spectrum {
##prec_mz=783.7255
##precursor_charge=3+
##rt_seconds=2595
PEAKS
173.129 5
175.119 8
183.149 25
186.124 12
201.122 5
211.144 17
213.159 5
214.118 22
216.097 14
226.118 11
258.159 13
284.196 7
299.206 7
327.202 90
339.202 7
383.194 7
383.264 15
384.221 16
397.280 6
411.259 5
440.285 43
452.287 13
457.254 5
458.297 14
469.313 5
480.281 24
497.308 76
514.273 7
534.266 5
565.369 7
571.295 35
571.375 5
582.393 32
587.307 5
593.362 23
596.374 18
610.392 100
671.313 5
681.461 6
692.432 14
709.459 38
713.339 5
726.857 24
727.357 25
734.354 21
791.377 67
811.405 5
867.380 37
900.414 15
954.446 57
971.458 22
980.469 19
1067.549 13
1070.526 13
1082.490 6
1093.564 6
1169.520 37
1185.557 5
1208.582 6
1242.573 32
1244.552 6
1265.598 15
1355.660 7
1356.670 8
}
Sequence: WVTVNEPQLISQYGYGGGPQR
Confidence in the match: 99%
Mods: none
Precursor error: -0.1 ppm
Observed mass: 2348.155 Da
Annotated peaks: 175.119 [y1], 258.159 [a2], 339.202 [int. PQL], 452.287 [int. PQLI], 457.254 [y4], 514.273 [y5], 571.295 [y6], 734.354 [y7], 791.377 [y8], 954.446 [y9], 1067.549 [b9], 1082.490 [y10], 1169.520 [y11], 1265.598 [y12-NH3]
Probable co-eluting peptide: LPIGDVATQYFADR, 2+, precursor 783.40. Ions: 211.144 [b2], 671.313 [y5], 900.414 [y7], 971.458 [y8], 1070.526 [y9], 1185.557 [y10], 1242.573 [y11], 1355.660 [y12]

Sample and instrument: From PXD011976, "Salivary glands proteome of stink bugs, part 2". In terms of species, the sample is from Nezara viridula. Conditions of this sample: material: salivary glands; sex and stage: mature female; extract: soluble protein extract, trypsin digest. Cleaved with trypsin. MS instrument: Q Exactive Plus.